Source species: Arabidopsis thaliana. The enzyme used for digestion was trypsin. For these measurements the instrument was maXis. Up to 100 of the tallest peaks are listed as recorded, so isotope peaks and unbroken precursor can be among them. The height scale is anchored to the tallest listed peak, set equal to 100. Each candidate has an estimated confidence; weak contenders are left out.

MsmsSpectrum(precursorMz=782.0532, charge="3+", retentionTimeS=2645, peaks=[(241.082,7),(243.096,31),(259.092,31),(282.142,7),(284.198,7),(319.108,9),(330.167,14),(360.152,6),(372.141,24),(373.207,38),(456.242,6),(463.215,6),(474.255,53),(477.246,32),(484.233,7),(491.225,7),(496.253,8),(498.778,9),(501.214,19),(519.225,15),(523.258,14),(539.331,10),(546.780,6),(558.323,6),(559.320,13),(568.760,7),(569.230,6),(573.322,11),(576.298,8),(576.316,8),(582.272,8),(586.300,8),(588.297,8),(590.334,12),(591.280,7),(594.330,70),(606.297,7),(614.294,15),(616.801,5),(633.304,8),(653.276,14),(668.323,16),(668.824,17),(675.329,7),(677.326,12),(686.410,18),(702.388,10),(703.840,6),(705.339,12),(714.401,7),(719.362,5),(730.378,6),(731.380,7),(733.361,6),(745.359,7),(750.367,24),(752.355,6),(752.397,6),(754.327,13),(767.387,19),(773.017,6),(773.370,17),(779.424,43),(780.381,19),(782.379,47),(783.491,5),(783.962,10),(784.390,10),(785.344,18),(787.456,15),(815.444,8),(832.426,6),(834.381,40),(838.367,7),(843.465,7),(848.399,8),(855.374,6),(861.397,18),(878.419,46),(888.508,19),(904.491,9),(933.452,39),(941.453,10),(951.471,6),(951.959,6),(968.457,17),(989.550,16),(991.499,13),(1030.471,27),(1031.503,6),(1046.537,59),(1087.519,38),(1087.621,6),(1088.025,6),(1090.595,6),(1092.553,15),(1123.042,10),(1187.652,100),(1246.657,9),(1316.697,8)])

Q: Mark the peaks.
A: 477.246 y4, 590.334 y5, 750.367 y6, 878.419 y7, 991.499 y8, 496.253 y8++, 1092.553 y9, 546.780 y9++, 1087.519 y19++, 1123.042 y20++, 284.198 b3, 767.387 b7, 951.471 b9, 591.280 b11++, 677.326 b13++, 861.397 y7-NH3, 780.381 y14-H2O++, 933.452 b9-H2O, 582.272 b11-H2O++, 668.323 b13-H2O++, 668.824 b13-H2O++ M+1, 1088.025 y19++ M+1

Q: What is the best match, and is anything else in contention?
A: VAIC(cam)SVHPSETATLQC(cam)LGC(cam)LK (high, 99%)

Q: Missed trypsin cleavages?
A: No missed sites.

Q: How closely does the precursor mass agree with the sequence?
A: -0.3 ppm, based on a calculated m/z of 782.0534.